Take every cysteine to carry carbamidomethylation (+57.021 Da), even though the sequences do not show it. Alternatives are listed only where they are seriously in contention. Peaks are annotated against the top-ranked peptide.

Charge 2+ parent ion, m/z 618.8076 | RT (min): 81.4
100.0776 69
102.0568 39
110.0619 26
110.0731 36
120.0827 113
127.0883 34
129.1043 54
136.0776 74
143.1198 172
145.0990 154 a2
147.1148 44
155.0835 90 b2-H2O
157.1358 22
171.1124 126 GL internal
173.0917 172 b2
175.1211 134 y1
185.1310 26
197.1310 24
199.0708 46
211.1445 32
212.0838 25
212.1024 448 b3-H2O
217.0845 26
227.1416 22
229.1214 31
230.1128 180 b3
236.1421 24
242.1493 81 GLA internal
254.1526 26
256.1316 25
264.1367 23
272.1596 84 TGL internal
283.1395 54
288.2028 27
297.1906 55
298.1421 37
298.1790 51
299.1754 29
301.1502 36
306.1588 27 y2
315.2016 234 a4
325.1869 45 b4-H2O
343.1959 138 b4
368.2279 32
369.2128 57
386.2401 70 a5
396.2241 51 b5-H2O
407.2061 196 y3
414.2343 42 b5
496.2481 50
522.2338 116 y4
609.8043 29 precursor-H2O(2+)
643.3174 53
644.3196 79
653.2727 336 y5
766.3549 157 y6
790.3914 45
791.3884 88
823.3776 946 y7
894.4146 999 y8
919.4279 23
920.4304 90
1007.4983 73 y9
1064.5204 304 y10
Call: ATGLAGLMDTMR
Assignment confidence: 0.99
Modified residues: none; Elemental formula: C50H89N15O17S2; Monoisotopic mass: 1235.6002 Da; Mass error: +0.3 ppm; Matched intensity: 74%; Bonds covered: 10 of 11; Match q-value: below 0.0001; Precursor neutral mass: 1235.601 Da; Order not shown by the fragments: A1-T2
Another precursor seems to contribute: ESVEFFSSFR (2+, m/z 617.79): y4 496.2481, y5 643.3174, y6 790.3914, y7 919.4279

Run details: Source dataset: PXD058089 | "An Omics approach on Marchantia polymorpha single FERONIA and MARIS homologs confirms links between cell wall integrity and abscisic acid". Species sampled: Marchantia polymorpha. Sample conditions: run type: fraction series; material: thallus with rhizoids; pooled conditions: Tak-1, Tak-2, Mpfer-1, Mpmri-1; extract: strong cation exchange fractionation; fraction: SCX fraction 8. Peptides were produced with trypsin as the protease. Acquisition: HCD on Q Exactive Plus.